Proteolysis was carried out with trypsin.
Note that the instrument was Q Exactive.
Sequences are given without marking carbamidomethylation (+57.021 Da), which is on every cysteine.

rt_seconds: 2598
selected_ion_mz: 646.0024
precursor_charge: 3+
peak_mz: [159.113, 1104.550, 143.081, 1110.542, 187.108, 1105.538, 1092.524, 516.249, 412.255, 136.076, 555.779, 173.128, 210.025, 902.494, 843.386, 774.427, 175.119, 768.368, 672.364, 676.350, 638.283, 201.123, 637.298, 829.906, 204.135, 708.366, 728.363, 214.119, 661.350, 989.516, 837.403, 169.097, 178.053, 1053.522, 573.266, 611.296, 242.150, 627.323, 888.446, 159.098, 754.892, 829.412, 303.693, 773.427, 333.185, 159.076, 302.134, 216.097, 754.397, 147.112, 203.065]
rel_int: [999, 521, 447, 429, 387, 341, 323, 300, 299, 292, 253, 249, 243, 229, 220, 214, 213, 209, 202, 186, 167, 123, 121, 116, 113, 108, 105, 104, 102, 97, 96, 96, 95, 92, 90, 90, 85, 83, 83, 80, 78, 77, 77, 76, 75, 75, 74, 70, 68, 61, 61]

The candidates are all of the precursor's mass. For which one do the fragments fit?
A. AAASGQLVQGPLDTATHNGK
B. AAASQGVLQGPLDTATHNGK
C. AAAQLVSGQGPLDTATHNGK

(B)
Matched b and y ions stand at 10 for A, 12 for B and 10 for C.

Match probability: 99%
Identified fragments:
143.081: b_2
1110.542: y_11
187.108: y_2-NH3
1092.524: y_11-H2O
555.779: y_11++
843.386: y_8
676.350: y_13++
204.135: y_2
728.363: y_7
214.119: b_3
1053.522: y_10
611.296: y_12-NH3++
627.323: y_6
888.446: y_18-H2O++
754.892: y_15++ isotope
754.397: y_15++
147.112: y_1